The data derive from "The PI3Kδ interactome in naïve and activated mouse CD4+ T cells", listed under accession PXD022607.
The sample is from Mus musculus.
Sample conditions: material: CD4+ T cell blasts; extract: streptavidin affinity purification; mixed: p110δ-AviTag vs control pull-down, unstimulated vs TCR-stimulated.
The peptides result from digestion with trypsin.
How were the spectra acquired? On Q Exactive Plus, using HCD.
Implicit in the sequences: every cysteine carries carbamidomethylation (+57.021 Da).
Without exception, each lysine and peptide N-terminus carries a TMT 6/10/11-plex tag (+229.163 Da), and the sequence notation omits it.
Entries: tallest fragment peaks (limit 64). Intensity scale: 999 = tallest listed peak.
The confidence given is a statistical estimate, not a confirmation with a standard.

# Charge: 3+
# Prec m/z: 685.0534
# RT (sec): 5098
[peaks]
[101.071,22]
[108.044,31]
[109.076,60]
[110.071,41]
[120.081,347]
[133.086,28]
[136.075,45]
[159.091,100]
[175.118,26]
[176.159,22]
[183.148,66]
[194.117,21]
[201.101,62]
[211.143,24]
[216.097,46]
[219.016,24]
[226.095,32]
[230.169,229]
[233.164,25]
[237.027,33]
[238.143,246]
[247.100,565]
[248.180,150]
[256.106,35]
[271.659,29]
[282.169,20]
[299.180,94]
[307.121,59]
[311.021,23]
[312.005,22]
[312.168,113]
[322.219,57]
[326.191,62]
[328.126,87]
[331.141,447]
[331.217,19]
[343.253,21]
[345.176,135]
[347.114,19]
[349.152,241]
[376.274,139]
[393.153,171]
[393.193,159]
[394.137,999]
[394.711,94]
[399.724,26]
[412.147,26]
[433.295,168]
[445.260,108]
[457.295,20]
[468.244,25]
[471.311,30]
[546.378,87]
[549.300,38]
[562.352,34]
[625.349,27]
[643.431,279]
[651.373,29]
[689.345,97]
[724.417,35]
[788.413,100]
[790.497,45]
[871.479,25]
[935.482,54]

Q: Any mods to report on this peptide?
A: Yes. Mods: oxidation on M4.

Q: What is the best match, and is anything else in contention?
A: TNPM[Oxidation]VFLSQFPLGK
Assignment confidence: confident, 99%

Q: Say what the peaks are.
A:
376.274: y1
433.295: y2
546.378: y3
643.431: y4
322.219: y4(2+)
790.497: y5
331.217: b1
445.260: b2
689.345: b4
788.413: b5
935.482: b6
625.349: b4-CH4SO
724.417: b5-CH4SO
871.479: b6-CH4SO
101.071: imm. Q
120.081: imm. F
230.169: tag ion

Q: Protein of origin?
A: HAUS augmin-like complex subunit 3 (Haus3, Q8QZX2), residues 189 to 202.